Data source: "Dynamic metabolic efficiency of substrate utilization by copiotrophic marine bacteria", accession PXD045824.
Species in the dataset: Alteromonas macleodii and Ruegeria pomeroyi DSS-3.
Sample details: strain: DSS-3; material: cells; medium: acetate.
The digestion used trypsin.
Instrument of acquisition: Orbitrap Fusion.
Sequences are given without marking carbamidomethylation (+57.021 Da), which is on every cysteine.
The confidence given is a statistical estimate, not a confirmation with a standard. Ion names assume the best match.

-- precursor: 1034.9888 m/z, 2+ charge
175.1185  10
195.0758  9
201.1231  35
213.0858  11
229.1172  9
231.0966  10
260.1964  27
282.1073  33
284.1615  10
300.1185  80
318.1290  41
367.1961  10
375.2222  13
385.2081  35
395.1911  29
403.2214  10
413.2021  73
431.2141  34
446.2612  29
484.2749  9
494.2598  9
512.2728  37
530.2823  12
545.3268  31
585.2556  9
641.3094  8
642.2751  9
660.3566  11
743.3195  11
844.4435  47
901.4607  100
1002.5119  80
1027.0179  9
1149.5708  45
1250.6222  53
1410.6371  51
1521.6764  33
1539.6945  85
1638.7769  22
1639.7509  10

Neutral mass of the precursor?
By the relation M = (m/z − 1.00728) × 2, M is 2067.963 Da.

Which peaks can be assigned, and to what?
260.1964 (y2+ +LK), 375.2222 (y3+ +D), 446.2612 (y4+ +A), 545.3268 (y5+ +V), 660.3566 (y6+ +D), 844.4435 (y8+ +PS), 901.4607 (y9+ +G), 1002.5119 (y10+ +T), 1149.5708 (y11+ +F), 1250.6222 (y12+ +T), 1410.6371 (y13+ +C), 1539.6945 (y14+ +E), 1638.7769 (y15+ +V), 231.0966 (b2+ +ET), 318.1290 (b3+ +S), 431.2141 (b4+ +L), 530.2823 (b5+ +V), 1521.6764 (y14-H2O+), 213.0858 (b2-H2O+), 300.1185 (b3-H2O+), 413.2021 (b4-H2O+), 512.2728 (b5-H2O+), 641.3094 (b6-H2O+), 403.2214 (a4+), 201.1231 (int(SL)), 229.1172 (int(VE))

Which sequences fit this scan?
ETSLVECTFTGPSDVADLK
Probability: 0.99
Runners-up: none

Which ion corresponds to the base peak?
m/z 901.4607 represents y9+, namely the last 9 residues (GPSDVADLK), charge 1+.

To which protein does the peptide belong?
Phenazine biosynthesis protein, PhzF family (SPO0897, Q5LV05, Ruegeria pomeroyi), residues 42 to 60.

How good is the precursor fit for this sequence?
Against the calculated m/z of 1034.9908, the error is -1.9 ppm.

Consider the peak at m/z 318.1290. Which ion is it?
m/z 318.1290 is due to b3+, that is, the first 3 residues (ETS), charge 1+.